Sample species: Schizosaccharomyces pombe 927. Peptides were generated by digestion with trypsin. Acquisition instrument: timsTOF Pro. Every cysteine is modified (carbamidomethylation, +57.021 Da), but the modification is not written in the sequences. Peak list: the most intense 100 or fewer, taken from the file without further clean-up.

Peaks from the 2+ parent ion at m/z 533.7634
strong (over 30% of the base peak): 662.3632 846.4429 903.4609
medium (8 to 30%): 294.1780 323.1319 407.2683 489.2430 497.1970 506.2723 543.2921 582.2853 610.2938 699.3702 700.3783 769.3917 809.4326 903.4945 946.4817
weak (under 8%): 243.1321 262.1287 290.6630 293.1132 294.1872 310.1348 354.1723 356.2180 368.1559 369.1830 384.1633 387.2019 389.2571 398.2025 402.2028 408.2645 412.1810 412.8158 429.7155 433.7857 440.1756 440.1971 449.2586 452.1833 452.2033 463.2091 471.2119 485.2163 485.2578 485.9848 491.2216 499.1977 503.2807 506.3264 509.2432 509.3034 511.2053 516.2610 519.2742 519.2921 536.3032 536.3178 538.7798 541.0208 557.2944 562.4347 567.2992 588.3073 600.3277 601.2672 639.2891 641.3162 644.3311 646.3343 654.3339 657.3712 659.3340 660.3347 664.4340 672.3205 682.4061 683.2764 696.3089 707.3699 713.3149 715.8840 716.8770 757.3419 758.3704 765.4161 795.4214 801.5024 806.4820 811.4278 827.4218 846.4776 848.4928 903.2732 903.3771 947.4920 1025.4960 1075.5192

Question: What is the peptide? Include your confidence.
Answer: YGFYELFK
Match confidence: 0.99
Close rivals: none

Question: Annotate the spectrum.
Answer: 294.18 y_2 +FK, 407.27 y_3 +L, 536.30 y_4 +E, 699.37 y_5 +Y, 846.44 y_6 +F, 903.46 y_7 +G, 368.16 b_3 +YGF, 389.26 y_3-H2O, 519.27 y_4-NH3, 700.38 y_5 isotope

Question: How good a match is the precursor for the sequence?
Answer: Computed m/z 533.7658, giving -4.6 ppm error.